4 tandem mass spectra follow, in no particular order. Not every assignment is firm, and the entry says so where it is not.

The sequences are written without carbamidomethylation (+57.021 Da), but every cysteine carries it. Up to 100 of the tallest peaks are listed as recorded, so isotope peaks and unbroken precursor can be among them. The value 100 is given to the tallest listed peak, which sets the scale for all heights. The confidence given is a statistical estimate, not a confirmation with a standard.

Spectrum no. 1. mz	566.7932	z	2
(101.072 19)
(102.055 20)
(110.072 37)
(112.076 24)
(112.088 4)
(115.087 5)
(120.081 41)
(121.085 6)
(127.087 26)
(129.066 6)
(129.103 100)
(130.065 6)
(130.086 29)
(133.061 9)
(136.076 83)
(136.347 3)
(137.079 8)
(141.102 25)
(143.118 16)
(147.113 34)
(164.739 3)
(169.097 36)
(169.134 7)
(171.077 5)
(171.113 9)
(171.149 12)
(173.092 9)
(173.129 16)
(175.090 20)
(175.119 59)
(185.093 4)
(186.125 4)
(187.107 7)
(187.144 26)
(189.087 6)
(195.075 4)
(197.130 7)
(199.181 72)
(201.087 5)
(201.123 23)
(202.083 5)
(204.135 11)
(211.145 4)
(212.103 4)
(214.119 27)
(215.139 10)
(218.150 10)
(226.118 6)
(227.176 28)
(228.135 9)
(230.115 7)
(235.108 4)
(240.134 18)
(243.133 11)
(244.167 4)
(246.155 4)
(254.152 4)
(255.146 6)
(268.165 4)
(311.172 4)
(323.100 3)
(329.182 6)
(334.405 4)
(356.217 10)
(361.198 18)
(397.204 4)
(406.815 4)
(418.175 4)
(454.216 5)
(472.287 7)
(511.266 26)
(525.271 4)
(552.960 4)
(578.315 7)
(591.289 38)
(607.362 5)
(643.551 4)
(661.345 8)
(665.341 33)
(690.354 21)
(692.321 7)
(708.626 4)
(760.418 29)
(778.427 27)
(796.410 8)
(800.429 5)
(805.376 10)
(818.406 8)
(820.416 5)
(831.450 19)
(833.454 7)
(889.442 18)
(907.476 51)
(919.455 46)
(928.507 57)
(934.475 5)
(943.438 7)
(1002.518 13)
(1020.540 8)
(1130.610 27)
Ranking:
- VNTQVTEWR (0.80)
Peak labels: 175.119 (y1 +R), 361.198 (y2 +W), 591.289 (y4 +TE), 690.354 (y5 +V), 818.406 (y6 +Q), 919.455 (y7 +T), 214.119 (b2 +VN), 525.271 (b5-17), 186.125 (a2), 101.072 (Q immonium), 102.055 (E immonium), 112.088 (R-17 immonium)

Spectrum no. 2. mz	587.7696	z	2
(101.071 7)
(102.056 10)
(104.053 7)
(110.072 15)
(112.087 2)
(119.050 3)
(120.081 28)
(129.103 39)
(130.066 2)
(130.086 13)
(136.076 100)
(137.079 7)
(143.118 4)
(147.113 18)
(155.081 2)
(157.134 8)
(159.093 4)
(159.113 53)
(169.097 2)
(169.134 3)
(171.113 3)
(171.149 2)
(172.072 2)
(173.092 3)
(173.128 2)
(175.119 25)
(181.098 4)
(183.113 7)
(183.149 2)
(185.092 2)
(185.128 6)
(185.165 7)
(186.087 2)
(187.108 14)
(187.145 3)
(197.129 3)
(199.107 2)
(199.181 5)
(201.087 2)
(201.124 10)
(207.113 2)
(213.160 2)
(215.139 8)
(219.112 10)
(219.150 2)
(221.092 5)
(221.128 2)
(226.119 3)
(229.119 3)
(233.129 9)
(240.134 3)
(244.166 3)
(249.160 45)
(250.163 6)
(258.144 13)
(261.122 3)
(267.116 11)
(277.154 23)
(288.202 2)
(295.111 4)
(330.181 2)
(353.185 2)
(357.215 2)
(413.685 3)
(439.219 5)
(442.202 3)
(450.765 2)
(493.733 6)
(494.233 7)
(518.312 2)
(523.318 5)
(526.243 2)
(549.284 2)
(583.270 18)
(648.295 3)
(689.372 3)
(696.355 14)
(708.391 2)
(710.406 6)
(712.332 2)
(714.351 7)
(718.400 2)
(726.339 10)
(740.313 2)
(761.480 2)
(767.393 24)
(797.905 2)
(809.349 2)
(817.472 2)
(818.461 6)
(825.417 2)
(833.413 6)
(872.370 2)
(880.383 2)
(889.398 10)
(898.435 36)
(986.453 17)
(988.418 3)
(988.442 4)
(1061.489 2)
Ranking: no peptide assigned

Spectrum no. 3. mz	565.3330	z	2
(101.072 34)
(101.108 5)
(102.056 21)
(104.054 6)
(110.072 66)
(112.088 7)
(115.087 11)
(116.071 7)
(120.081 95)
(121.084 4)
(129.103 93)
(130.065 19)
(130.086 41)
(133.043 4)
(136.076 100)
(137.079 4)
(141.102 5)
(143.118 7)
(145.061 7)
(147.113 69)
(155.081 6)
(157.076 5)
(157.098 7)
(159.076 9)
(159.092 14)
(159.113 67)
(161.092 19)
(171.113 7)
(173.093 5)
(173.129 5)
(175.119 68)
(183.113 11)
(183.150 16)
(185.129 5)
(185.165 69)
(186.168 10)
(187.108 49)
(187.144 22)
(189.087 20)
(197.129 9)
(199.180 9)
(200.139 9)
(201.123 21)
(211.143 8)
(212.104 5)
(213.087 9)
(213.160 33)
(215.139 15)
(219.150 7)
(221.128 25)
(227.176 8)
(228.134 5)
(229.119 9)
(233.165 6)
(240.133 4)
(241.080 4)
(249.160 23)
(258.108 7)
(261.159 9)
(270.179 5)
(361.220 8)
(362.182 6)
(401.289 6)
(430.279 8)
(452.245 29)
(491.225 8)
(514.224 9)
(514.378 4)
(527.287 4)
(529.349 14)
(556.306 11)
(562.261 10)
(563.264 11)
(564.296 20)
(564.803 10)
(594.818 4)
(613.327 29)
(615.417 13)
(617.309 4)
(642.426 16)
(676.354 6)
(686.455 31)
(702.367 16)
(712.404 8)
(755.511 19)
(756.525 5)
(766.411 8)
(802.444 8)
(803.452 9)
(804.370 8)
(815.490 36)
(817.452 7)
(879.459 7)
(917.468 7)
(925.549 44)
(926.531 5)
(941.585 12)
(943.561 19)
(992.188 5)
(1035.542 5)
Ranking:
- SVQEATLLLR (0.99)
Formula: C49H88N14O16 | Monoisotopic mass: 1128.6503 Da | Precursor error: +1.0 ppm | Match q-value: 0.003 | Organism: Trypanosoma brucei
Peak labels: 175.119 (y1 +R), 401.289 (y3 +LL), 514.378 (y4 +L), 615.417 (y5 +T), 686.455 (y6 +A), 815.490 (y7 +E), 943.561 (y8 +Q), 187.108 (b2 +SV), 925.549 (y8-18), 926.531 (y8-17), 159.113 (a2), 101.072 (Q immonium), 102.056 (E immonium), 112.088 (R-17 immonium)

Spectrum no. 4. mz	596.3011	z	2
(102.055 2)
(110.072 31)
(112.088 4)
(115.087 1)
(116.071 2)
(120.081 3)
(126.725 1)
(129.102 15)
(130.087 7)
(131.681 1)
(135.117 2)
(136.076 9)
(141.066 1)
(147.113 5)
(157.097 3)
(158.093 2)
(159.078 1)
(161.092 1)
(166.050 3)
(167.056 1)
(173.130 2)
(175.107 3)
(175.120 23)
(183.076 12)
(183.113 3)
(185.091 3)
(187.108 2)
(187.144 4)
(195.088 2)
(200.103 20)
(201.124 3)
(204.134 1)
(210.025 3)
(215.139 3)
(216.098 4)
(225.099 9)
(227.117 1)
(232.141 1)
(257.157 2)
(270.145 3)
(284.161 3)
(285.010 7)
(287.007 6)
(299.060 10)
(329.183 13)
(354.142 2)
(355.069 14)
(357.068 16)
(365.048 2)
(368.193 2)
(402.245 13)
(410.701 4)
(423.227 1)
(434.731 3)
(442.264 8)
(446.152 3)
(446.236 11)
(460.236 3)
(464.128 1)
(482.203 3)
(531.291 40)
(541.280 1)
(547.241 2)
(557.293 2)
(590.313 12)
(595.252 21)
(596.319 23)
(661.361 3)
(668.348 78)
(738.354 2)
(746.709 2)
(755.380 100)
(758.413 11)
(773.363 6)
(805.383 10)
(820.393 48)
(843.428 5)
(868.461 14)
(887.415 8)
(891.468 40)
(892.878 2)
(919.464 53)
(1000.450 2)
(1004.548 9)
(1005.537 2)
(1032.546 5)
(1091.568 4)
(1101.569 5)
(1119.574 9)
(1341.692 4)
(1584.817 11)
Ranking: unidentified

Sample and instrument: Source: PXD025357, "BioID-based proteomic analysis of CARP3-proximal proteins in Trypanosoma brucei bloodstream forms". Organism: Trypanosoma brucei. Sample details: material: cells; time: bloodstream form. Peptides were generated by digestion with trypsin. MS instrument: Q Exactive. These are deconvoluted peaks, so an ion of higher charge, the precursor included, can appear at its 1+ m/z.